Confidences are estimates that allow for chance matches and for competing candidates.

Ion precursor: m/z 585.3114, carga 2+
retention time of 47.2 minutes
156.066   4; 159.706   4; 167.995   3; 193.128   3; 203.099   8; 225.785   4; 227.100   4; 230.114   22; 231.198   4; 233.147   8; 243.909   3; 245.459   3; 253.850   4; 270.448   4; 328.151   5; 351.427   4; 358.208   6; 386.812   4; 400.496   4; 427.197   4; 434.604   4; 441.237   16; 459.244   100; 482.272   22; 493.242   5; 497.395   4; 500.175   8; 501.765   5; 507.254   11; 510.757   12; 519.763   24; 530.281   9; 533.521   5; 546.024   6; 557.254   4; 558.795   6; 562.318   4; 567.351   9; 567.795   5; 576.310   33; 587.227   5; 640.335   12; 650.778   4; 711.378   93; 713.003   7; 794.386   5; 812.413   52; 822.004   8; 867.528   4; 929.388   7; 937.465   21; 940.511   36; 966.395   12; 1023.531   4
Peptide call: TQKPQGAPETL - very high, 99%
Precursor error: -0.5 ppm | Explained intensity: 71% | Bonds covered: 6 of 10 | From protein: Vascular endothelial zinc finger 1 (VEZF1, Q14119) | Position in protein: 49-59 | Neutral mass: 1168.608 Da | Residues whose order the peaks leave open: T1-Q2, P4-G6, P8-E9
Identified fragments: 227.100 internal PE, 230.114 b2, 233.147 y2, 328.151 internal PET, 358.208 b3, 441.237 y4-H2O, 459.244 y4, 482.272 internal QKPQ, 510.757 b10-H2O 2+, 519.763 b10 2+, 530.281 y5, 576.310 parent-H2O 2+, 640.335 b6, 711.378 b7, 812.413 y8, 937.465 b9, 940.511 y9

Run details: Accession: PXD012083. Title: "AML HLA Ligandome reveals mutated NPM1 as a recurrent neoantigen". Species: Homo sapiens. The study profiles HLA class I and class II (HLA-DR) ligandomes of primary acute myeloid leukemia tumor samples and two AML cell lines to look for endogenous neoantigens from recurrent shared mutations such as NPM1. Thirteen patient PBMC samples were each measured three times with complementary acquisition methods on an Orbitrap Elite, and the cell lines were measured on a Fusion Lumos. The sample: material: peripheral blood mononuclear cells; clinical group: acute myeloid leukemia; extract: HLA-bound peptides (immunoprecipitation). The peptides were measured without protease digestion. Fragmentation by CID.